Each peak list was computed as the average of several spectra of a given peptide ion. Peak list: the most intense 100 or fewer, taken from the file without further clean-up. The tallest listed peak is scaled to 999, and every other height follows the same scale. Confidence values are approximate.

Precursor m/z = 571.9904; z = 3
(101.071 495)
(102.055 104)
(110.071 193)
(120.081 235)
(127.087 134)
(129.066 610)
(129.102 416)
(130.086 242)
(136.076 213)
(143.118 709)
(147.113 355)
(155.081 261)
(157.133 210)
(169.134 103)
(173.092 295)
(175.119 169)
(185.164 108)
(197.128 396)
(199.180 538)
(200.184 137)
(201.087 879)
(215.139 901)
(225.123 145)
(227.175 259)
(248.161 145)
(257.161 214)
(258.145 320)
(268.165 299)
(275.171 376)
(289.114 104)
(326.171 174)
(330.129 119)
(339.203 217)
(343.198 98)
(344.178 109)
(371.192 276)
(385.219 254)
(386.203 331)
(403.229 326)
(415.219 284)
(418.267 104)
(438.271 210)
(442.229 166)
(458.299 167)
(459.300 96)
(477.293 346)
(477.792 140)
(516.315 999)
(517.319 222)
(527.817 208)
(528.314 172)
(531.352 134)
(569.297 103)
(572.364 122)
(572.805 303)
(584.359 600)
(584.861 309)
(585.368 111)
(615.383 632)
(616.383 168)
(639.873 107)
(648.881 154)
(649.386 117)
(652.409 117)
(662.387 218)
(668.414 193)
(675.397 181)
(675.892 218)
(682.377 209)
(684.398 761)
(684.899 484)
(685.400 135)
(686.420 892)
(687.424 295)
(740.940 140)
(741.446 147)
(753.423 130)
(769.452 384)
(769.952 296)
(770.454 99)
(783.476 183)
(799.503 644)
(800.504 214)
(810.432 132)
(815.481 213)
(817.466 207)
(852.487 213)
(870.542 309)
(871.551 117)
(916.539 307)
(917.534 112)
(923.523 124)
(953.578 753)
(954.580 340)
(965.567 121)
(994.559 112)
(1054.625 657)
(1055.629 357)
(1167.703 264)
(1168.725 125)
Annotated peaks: 147.113 y1+, 275.171 y2+, 403.229 y3+, 516.315 y4+, 615.383 y5+, 686.420 y6+, 799.503 y7+, 870.542 y8+, 129.066 b2+, 442.229 b5+, 129.102 y1-H2O+, 130.086 y1-NH3+, 257.161 y2-H2O+, 258.145 y2-NH3+, 385.219 y3-H2O+, 386.203 y3-NH3+, 953.578 y9-H2O+, 477.293 y9-H2O++, 101.071 a2+, 371.192 int GIAE, 102.055 E immonium, 477.792 y9-H2O++ 13C, 517.319 y4+ 13C, 616.383 y5+ 13C, 687.424 y6+ 13C, 800.504 y7+ 13C, 871.551 y8+ 13C, 954.580 y9-H2O+ 13C
Proposed sequence: AGIAEIM(cam)TALAVLQQK
Certainty: 0.95
Mods: carbamidomethylation on M7 | Chemical formula: C75H132N20O23S | Calculated monoisotopic mass: 1712.9495 Da | Share of listed intensity explained: 38% | Protein match: Peptidase T (pepT, P29745)

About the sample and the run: The sample originates from Escherichia coli. The experiment used HCD for fragmentation.